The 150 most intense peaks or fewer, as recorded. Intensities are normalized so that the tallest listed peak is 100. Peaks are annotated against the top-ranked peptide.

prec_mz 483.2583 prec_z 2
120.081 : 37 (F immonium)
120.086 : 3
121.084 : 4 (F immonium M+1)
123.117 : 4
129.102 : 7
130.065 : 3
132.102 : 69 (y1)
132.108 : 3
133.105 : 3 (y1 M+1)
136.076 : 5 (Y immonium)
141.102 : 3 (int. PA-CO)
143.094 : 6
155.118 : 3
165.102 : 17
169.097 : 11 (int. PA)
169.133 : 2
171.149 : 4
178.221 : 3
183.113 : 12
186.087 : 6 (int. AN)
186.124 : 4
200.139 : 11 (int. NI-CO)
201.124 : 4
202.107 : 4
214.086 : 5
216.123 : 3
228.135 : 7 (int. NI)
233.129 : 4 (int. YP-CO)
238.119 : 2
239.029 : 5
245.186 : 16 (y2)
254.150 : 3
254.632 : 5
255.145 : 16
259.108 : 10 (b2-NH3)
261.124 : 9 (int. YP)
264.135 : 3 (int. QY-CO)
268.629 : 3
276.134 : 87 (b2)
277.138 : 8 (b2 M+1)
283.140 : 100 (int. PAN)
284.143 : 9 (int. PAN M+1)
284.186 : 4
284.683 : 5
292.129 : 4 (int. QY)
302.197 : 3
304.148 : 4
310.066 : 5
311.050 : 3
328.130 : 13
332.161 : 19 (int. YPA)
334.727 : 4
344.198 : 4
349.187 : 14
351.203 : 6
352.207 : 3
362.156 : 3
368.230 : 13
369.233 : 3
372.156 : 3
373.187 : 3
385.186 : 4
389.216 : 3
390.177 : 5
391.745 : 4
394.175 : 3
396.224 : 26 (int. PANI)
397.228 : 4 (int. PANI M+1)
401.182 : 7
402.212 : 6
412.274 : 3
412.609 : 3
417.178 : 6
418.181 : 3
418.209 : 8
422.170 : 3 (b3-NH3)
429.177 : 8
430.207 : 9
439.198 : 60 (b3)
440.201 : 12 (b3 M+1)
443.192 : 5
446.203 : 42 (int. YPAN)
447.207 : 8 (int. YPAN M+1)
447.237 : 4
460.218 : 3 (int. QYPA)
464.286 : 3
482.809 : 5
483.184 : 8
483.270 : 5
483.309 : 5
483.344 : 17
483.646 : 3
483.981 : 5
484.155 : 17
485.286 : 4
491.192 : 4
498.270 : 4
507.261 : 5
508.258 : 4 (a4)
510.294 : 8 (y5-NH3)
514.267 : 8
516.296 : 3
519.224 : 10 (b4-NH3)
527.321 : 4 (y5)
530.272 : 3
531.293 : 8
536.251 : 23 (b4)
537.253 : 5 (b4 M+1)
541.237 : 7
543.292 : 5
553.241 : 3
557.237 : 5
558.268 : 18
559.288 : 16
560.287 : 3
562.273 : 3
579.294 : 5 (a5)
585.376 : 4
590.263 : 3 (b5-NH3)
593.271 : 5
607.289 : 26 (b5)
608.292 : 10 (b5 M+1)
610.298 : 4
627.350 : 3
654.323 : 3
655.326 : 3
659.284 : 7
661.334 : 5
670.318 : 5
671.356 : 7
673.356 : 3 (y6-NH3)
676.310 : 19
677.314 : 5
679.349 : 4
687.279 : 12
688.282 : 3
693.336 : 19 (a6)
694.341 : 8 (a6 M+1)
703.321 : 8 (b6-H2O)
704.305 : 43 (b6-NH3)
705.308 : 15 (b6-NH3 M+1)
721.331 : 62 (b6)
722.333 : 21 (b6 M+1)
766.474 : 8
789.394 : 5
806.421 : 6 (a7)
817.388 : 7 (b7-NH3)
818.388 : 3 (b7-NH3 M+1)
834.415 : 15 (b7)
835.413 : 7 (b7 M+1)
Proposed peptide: FQYPANII, high
Mods: none; Formula: C47H68N10O12; Share of listed intensity explained: 62%; From protein: Platelet-activating factor acetylhydrolase (PLA2G7, Q13093); Species: Homo sapiens; Observed mass: 964.502 Da; Stretches of unproven order: F1-Q2

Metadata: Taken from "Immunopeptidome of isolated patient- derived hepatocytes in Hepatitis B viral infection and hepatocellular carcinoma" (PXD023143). Sample source (organism): Homo sapiens. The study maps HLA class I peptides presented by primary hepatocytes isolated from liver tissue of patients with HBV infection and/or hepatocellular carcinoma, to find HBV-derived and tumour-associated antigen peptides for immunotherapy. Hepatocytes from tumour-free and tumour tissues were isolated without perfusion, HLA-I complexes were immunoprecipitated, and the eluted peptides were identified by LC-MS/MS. Sample details: extract: HLA-I bound peptides (immunoprecipitation). There was no protease digestion in this experiment. Note that the data were acquired on Orbitrap Fusion Lumos with HCD fragmentation.